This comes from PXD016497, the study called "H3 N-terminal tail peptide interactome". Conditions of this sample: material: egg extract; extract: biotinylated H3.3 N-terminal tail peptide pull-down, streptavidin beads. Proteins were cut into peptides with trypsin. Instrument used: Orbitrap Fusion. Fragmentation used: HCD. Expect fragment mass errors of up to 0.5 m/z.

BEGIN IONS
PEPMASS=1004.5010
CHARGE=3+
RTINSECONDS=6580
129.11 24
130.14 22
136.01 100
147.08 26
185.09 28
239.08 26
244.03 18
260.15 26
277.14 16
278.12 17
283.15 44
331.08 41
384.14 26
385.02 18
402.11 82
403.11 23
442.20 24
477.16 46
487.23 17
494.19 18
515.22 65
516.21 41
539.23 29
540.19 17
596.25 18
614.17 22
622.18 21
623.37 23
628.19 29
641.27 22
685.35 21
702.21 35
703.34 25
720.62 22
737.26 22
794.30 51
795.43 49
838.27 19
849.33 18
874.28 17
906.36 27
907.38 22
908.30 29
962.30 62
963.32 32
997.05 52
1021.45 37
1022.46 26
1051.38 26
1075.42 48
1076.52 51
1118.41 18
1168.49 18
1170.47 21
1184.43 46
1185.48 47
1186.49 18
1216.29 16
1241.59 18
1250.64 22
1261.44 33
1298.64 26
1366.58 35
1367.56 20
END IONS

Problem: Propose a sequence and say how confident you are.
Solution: THYLIGYNLPSYEYLYNLGDQYALK (firm, 99%)

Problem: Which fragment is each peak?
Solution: 147.08 -> y1; 260.15 -> y2; 331.08 -> y3; 494.19 -> y4; 622.18 -> y5; 737.26 -> y6; 794.30 -> y7; 907.38 -> y8; 1021.45 -> y9; 1184.43 -> y10; 239.08 -> b2; 402.11 -> b3; 515.22 -> b4; 628.19 -> b5; 685.35 -> b6; 962.30 -> b8; 1075.42 -> b9; 477.16 -> y4-NH3; 384.14 -> b3-H2O; 1241.59 -> b11-H2O; 1250.64 -> b21-H2O²⁺; 849.33 -> b14-NH3²⁺ or b14-H2O²⁺; 136.01 -> immonium Y; 403.11 -> b3 isotope; 963.32 -> b8 isotope; 1022.46 -> y9 isotope

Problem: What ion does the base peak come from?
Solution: The ion observed at m/z 136.01 is immonium Y. It represents the immonium ion of tyrosine.

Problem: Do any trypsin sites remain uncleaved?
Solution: Missed cleavages: none.